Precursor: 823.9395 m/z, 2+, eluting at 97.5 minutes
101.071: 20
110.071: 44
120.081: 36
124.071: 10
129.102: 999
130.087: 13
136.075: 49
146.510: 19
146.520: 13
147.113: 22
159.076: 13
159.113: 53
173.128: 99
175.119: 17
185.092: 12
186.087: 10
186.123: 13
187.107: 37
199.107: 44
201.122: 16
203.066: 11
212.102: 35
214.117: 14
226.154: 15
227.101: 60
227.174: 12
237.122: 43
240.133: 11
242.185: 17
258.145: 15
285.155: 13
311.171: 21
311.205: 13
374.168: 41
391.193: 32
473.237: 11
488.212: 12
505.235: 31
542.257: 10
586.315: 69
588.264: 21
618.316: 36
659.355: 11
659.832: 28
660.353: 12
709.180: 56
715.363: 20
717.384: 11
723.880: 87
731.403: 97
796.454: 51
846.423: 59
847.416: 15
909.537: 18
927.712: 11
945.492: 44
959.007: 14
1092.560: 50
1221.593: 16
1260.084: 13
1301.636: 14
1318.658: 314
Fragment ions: y11 at 1318.658, a2 at 173.128, y6 at 731.403, y12(2+) at 723.880, y7 at 846.423, y9 at 1092.560, y8 at 945.492, y3-17 at 374.168, y5 at 618.316, imm F at 120.081, y3 at 391.193, y4 at 505.235, y11(2+) at 659.832, int(PEFVD) at 588.264, y12-17(2+) at 715.363, b2 at 201.122, y10 at 1221.593, y11-17 at 1301.636, b3-18 at 311.205, y4-17 at 488.212, int(PEFV) at 473.237
Potential peptides:
1) SLKPEFVDIINSRE, firm, 99%
Mods: none; Calculated monoisotopic mass: 1645.8675 Da; Bond coverage: 10 of 13

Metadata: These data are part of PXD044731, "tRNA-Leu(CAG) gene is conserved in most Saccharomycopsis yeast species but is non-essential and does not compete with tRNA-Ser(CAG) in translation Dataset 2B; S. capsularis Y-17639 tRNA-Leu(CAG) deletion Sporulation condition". Origin (species): Saccharomycopsis capsularis. The sample: strain: NRRL Y-17639; genotype: tRNA-Leu(CAG) deletion; material: cells; treatment: sporulation condition; medium: YM agar; time: 24 days at 25 °C. Enzyme used for proteolysis: trypsin. Spectra from Q Exactive, fragmentation method HCD.